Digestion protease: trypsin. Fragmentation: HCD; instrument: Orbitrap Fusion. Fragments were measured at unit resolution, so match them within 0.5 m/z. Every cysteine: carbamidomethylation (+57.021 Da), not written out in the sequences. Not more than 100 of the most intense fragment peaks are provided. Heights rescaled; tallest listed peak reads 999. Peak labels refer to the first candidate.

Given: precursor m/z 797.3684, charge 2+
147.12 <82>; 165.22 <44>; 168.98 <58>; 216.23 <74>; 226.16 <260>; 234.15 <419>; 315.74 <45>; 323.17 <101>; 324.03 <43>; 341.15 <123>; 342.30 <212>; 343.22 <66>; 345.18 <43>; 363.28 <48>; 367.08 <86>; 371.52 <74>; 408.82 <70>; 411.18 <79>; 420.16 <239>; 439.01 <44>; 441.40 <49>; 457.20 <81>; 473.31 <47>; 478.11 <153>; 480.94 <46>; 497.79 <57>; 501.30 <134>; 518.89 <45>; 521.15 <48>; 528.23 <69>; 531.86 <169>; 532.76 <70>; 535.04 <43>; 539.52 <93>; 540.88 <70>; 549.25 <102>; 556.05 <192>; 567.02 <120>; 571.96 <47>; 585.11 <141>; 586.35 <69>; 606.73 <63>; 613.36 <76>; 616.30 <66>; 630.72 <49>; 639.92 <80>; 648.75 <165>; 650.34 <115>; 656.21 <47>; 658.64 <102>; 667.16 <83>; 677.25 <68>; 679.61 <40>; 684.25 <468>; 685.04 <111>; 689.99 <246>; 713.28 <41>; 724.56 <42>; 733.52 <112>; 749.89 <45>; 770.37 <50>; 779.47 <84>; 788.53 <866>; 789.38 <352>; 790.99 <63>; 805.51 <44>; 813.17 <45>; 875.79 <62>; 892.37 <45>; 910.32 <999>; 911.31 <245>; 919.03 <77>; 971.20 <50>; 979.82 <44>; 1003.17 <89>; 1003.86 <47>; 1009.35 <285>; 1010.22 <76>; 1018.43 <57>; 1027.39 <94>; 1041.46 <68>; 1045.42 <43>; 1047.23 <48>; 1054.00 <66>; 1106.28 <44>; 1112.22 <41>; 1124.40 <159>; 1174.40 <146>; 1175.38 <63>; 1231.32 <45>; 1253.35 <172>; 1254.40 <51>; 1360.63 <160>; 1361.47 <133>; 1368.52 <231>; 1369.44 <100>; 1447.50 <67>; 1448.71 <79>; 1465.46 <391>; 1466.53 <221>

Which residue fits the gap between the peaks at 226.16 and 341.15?
The two peaks differ by 114.99; this matches aspartate (D), residue mass 115.03.

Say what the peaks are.
147.12 y1 +K, 234.15 y2 +S, 420.16 y4 +GE, 549.25 y5 +E, 650.34 y6 +T, 910.32 y8 +PY, 1009.35 y9 +V, 1124.40 y10 +D, 1253.35 y11 +E, 1368.52 y12 +D, 1465.46 y13 +P, 733.52 y13++, 226.16 b2 +KP, 341.15 b3 +D, 585.11 b5 +ED, 684.25 b6 +V, 1045.42 b9 +PYT, 1174.40 b10 +E, 1231.32 b11 +G, 1360.63 b12 +E, 345.18 y3-H2O, 892.37 y8-H2O, 323.17 b3-H2O, 567.02 b5-H2O, 667.16 b6-NH3, 1027.39 b9-H2O, 656.21 a6, 788.53 prec-H2O++, 911.31 y8 13C, 1010.22 y9 13C, 1175.38 b10 13C, 1254.40 y11 13C, 1361.47 b12 13C, 1369.44 y12 13C, 1466.53 y13 13C

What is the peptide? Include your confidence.
KPDEDVPYTEGESK, confident, 99%

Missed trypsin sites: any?
No missed sites.

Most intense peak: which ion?
m/z 910.32 corresponds to y8, i.e. the last 8 residues (PYTEGESK), charge 1+.

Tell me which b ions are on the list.
b2, b3, b5, b6, b9, b10, b11 and b12.